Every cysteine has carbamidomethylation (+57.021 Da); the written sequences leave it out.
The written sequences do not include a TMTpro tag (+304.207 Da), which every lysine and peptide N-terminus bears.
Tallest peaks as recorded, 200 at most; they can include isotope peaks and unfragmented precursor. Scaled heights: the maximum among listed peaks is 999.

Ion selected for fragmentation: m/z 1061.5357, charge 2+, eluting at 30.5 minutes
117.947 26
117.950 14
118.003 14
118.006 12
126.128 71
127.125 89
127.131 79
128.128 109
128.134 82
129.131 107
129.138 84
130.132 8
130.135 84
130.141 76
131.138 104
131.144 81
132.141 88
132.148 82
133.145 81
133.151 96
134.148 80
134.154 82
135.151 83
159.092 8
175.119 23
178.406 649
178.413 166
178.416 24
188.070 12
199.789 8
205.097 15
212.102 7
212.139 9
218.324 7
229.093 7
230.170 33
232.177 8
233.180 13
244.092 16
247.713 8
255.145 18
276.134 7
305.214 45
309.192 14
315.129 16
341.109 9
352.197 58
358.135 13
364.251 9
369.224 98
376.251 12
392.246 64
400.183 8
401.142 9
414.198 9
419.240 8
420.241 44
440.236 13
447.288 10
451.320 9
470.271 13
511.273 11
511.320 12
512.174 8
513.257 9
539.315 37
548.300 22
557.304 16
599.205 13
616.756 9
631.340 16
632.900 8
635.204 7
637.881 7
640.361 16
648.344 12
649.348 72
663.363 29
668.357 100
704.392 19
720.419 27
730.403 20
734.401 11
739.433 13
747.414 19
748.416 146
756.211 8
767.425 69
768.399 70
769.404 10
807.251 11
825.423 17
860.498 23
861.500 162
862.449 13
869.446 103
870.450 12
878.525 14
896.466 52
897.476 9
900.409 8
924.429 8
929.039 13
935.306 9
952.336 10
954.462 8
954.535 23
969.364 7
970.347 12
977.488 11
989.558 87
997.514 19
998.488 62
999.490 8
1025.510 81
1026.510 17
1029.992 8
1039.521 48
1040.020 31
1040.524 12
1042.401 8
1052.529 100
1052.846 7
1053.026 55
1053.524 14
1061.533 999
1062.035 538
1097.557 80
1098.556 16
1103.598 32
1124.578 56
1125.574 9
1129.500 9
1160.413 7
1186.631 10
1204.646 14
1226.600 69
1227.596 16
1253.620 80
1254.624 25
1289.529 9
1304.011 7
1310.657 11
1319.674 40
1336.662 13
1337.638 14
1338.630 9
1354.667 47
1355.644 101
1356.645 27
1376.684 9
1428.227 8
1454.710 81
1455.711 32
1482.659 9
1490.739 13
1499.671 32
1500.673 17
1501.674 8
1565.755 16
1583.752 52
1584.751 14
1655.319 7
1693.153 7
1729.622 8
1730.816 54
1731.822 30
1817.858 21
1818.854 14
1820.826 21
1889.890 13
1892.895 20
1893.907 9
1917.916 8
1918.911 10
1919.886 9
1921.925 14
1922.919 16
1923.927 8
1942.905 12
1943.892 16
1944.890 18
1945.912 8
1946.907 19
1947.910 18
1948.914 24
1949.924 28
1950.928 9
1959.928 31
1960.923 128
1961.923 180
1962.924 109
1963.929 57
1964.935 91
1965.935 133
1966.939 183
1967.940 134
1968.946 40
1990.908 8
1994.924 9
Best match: SFEVEEVETPNSTPPR [99%]
PTMs: only the fixed ones
Monoisotopic mass: 2121.0551 Da
Matched intensity: 57%
From protein: Septin-9 (SEPTIN9, Q9UHD8)
Measured neutral mass: 2121.057 Da
Stretches of unproven order: P10-N11
Assignments: precursor++ (1061.533), precursor++ 13C (1062.035), tag reporter (128.128), tag reporter (129.131), tag reporter (131.138), y_8 (869.446), y_12 (1355.644), precursor-H2O++ (1052.529), b_3 (668.357), y_3 (369.224), tag reporter (133.151), tag reporter (127.125), tag reporter (132.141), tag reporter (130.135), tag reporter (129.138), tag reporter (135.151), tag reporter (134.154), tag reporter (128.134), tag reporter (132.148), tag reporter (131.144), b_6 (1025.510), y_13 (1454.710), tag reporter (133.145), tag reporter (134.148), y_10 (1097.557), b_8 (1253.620), tag reporter (127.131), tag reporter (130.141), tag reporter (126.128), y_7 (768.399), y_11 (1226.600), b_4 (767.425), b_1 (392.246), y_9 (998.488), y_3-NH3 (352.197), b_7 (1124.578), precursor-H2O++ 13C (1053.026), y_15 (1730.816), y_14 (1583.752), b_5 (896.466), b_9 (1354.667), intact tag (305.214), b_2 (539.315), y_13 13C (1455.711), y_15 13C (1731.822), y_12 13C (1356.645), b_8 13C (1254.624), y_1 (175.119), a_6 (997.514), y_2-NH3 (255.145), b_6 13C (1026.510), y_10 13C (1098.556), b_11 (1565.755), a_3 (640.361), y_5 (557.304), y_11 13C (1227.596), y_14 13C (1584.751), precursor-H2O++ 13C2 (1053.524), y_12-H2O (1337.638), a_4 (739.433), b_9-H2O (1336.662), y_4 (470.271), a_2 (511.320), y_8 13C (870.450), y_7 13C (769.404), b_7 13C (1125.574), b_5 13C (897.476), a_1 (364.251), y_12-H2O 13C (1338.630), y_9 13C (999.490), TPNS internal (400.183), tag reporter (130.132)

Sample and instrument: Source organism: Homo sapiens. Recorded for this sample: strain: HCT116; material: cell lysate; extract: soluble fraction after 48-58 °C heat gradient; multiplexed treatments: water control, O-acetyl-ADP-ribose, ADP-ribose, nicotinamide, NAD, AMP (1 mM each). The protein sample was treated with trypsin for digestion. Recorded with HCD fragmentation (instrument: Orbitrap Fusion Lumos).